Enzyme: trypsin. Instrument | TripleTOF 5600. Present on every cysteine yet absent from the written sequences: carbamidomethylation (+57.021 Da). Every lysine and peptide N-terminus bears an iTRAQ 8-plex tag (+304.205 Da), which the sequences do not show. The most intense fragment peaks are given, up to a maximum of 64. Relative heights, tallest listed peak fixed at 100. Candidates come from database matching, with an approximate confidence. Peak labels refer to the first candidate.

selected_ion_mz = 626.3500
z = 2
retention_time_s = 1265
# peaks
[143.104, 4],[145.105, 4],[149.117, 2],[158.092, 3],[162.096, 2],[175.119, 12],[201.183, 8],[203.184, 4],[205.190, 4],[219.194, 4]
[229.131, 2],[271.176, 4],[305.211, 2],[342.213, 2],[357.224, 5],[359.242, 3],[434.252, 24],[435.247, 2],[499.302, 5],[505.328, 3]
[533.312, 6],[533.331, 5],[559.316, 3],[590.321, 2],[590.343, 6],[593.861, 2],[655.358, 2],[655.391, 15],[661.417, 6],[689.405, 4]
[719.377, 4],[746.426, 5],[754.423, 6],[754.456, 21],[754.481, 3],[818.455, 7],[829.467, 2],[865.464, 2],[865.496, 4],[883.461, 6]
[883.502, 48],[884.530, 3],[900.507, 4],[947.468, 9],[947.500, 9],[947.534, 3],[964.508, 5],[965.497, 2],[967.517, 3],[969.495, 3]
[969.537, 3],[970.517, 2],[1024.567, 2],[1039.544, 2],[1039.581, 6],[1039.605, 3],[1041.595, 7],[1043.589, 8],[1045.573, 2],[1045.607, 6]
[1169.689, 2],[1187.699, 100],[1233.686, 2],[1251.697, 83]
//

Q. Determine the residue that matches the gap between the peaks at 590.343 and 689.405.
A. It works out to 99.062, which fits valine (V) (residue mass 99.068).

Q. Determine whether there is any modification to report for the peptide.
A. Yes, the peptide has oxidation on M6.

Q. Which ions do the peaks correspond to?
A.
ion	m/z
y1	175.119
y3	359.242
y7	719.377
y8	818.455
b1	434.252
b2	533.331
b3	590.343
b4	689.405
b5	746.426
b7	964.508
y1-NH3	158.092
y2-NH3	271.176
y3-NH3	342.213
y7-CH4SO	655.391
y8-CH4SO	754.456
b6-CH4SO	829.467
b7-CH4SO	900.507
a2	505.328
a4	661.417
parent	1251.697
whole tag	305.211

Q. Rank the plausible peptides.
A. EVGVGM[Oxidation]ALR
P(correct): 99%

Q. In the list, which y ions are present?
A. y1, y3, y7 and y8.

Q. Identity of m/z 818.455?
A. At m/z 818.455 the ion is y8, which denotes the last 8 residues (VGVGMALR), charge 1+.

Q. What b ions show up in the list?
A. b1, b2, b3, b4, b5 and b7.

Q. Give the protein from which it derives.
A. Fatty acid binding protein 5 (A0ABI7W789), residues 220 to 228 (shared; other genes: 2).